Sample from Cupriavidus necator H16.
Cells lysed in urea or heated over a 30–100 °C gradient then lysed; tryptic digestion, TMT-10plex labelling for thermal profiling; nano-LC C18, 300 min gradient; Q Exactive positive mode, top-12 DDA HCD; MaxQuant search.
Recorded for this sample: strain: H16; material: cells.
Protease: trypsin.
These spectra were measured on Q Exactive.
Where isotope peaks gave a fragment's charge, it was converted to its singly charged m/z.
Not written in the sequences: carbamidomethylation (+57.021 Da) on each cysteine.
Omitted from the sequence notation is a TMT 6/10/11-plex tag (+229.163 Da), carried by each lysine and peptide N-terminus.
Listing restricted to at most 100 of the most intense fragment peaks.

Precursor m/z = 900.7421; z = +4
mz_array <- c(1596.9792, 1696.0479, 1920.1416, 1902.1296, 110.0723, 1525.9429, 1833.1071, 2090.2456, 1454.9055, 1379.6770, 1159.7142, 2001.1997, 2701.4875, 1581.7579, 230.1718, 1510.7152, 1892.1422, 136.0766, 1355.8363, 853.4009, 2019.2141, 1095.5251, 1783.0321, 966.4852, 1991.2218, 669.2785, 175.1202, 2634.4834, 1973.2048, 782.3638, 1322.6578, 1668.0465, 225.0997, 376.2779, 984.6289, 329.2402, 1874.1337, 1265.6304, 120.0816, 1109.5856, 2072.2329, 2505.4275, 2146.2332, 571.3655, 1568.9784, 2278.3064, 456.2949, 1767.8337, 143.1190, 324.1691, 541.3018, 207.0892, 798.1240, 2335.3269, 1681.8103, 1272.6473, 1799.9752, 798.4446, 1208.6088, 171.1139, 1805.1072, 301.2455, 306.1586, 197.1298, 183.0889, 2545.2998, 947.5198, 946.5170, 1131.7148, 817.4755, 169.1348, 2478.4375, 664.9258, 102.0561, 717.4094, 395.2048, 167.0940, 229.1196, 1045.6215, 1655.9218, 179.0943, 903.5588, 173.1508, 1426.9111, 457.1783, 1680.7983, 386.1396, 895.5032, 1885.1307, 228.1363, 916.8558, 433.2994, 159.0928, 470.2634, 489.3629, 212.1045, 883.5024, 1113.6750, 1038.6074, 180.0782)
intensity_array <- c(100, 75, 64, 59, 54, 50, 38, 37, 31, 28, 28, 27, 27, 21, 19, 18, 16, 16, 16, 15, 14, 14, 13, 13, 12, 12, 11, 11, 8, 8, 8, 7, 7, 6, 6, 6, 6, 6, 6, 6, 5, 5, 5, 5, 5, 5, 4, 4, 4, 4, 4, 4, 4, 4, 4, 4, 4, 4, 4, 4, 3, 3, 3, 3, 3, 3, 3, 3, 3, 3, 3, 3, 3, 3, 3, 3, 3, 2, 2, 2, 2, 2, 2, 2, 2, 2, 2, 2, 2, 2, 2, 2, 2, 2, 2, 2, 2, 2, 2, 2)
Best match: VLEGSSKPVVAAVHSVAMGGGLELALGCNYR, probability 0.99
PTMs: only the fixed ones
Elemental formula: C152[13C]8H265N41[15N]2O46S2
Monoisotopic mass: 3598.9369 Da
Precursor error: +0.7 ppm
Share of listed intensity explained: 84%
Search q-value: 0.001
Species: Cupriavidus necator
Measured neutral mass: 3598.939 Da
Order taken from the database: L2-E3, G4-K7, P8-V9, G27-Y30
Peak labels: 102.06 E immonium | 110.07 H immonium | 136.08 Y immonium | 143.12 VA-CO internal | 169.13 PV-CO internal | 171.11 VA internal | 175.12 y1 | 197.13 PV internal | 207.09 HS-H2O internal | 225.10 HS internal | 228.14 GGL internal | 230.17 whole tag | 301.25 a1 | 306.16 VHS-H2O internal | 324.17 VHS internal | 329.24 b1 | 395.20 AVHS internal | 571.37 b3 | 669.28 y5 | 782.36 y6 | 798.12 b21^3 | 853.40 y7 | 966.49 y8 | 1045.62 b17^2 | 1095.53 y9 | 1131.71 a7 | 1159.71 b7 | 1208.61 y10 | 1265.63 y11 | 1322.66 y12 | 1355.84 b9 | 1379.68 y13 | 1426.91 a10 | 1454.91 b10 | 1510.72 y14 | 1525.94 b11 | 1568.98 a12 | 1581.76 y15 | 1596.98 b12 | 1668.05 a13 | 1696.05 b13 | 1805.11 a14 | 1833.11 b14 | 1892.14 a15 | 1902.13 b15-H2O | 1920.14 b15 | 1991.22 a16 | 2001.20 b16-H2O | 2019.21 b16 | 2072.23 b17-H2O | 2090.25 b17 | 2278.31 b19 | 2335.33 b20 | 2505.43 b22 | 2634.48 b23